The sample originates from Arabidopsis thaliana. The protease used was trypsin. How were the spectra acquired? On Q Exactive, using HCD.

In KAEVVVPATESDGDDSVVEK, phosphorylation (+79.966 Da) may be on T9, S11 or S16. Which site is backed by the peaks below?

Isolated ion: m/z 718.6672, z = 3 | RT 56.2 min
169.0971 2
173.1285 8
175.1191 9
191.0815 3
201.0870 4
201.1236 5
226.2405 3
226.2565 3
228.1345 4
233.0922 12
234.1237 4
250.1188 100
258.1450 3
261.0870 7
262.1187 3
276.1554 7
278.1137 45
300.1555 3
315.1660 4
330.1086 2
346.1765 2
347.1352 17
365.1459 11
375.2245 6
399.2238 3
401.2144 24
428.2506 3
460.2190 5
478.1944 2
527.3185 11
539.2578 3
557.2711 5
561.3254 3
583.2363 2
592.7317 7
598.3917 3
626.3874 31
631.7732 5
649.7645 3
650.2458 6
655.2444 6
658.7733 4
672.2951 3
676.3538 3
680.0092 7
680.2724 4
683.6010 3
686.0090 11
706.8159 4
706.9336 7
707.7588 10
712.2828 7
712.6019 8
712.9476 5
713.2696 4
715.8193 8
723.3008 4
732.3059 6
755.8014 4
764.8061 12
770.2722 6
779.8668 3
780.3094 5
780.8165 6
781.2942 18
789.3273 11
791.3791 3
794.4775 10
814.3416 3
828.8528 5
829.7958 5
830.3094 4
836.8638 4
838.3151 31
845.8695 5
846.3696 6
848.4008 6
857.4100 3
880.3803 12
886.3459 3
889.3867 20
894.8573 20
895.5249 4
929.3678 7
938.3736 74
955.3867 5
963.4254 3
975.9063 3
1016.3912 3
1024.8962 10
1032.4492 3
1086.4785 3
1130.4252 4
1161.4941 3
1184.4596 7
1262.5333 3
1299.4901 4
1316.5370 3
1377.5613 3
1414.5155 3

KAEVVVPATES(ph)DGDDSVVEK, with S11 as the site. Take b9 at 895.5249 and y10 at 1130.4252: this evidence fits S11 and not T9. A fit to y5 at 561.3254, y6 at 676.3538 and y8 at 848.4008 is obtained with S11 and not with S16.

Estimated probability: 0.99
Peak labels: [(276.1554, "y2"), (375.2245, "y3"), (561.3254, "y5"), (676.3538, "y6"), (791.3791, "y7"), (848.4008, "y8"), (963.4254, "y9"), (1130.4252, "y10"), (764.8061, "y14²⁺"), (814.3416, "y15²⁺"), (428.2506, "b4"), (527.3185, "b5"), (626.3874, "b6"), (794.4775, "b8"), (895.5249, "b9"), (258.1450, "y2-H2O"), (1032.4492, "y10-H3PO4"), (1161.4941, "y11-H3PO4"), (1262.5333, "y12-H3PO4"), (631.7732, "y12-H3PO4²⁺"), (1414.5155, "y13-NH3"), (715.8193, "y14-H3PO4²⁺"), (755.8014, "y14-H2O²⁺"), (598.3917, "a6"), (686.0090, "precursor-H3PO4³⁺")]